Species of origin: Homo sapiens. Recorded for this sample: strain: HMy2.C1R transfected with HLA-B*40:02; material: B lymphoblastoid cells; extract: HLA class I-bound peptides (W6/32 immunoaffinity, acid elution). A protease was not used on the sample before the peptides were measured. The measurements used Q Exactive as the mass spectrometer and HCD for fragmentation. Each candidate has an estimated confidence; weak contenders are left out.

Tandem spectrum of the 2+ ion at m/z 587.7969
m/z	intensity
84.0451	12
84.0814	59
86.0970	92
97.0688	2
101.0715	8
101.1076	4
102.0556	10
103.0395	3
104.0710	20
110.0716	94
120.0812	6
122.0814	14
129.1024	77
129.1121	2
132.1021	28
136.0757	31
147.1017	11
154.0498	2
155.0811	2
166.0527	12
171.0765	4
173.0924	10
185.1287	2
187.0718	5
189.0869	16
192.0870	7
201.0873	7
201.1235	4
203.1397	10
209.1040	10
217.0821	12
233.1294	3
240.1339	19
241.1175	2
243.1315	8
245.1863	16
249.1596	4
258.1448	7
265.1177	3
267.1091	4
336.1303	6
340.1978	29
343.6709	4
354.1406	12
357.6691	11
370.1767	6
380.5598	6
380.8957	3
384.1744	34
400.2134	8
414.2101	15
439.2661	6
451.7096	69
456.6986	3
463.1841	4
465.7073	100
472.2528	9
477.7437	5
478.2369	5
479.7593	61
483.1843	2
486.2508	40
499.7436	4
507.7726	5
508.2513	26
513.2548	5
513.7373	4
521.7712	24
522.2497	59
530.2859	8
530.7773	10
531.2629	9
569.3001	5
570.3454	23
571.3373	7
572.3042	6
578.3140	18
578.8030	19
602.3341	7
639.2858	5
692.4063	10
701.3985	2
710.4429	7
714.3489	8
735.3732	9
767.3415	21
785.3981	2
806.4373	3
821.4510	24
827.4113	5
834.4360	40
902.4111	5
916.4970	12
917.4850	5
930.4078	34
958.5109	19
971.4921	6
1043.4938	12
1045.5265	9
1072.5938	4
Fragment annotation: 465.7073: b7^2, 110.0716: H immonium, 86.0970: L/I immonium, 479.7593: y7^2, 522.2497: b8^2, 384.1744: b6^2, 930.4078: b7, 136.0757: Y immonium, 132.1021: y1, 821.4510: y6, 767.3415: b6, 958.5109: y7, 245.1863: y2, 189.0869: a2, 414.2101: int. ERQ, 217.0821: b2, 1043.4938: b8, 354.1406: b3, 84.0451: E-H2O immonium, 102.0556: E immonium, 692.4063: y5, 101.0715: Q immonium, 336.1303: b3-H2O, 902.4111: a7, 639.2858: b5, 513.7373: b8-NH3^2, 267.1091: int. EH, 456.6986: b7-H2O^2, 483.1843: b4, 129.1121: R immonium
Leading candidate: SEHERQYLL
Reliability: 99%
Theoretical neutral mass: 1173.5778 Da | Organism: Homo sapiens
Looks chimeric with: KESQVYVHAL/2 at m/z 587.32, with 203.1397: y2, 258.1448: b2, 340.1978: y3, 439.2661: y4, 572.3042: b5, 602.3341: y5, 701.3985: y6, 735.3732: b6, 834.4360: b7, 971.4921: b8, 1045.5265: y9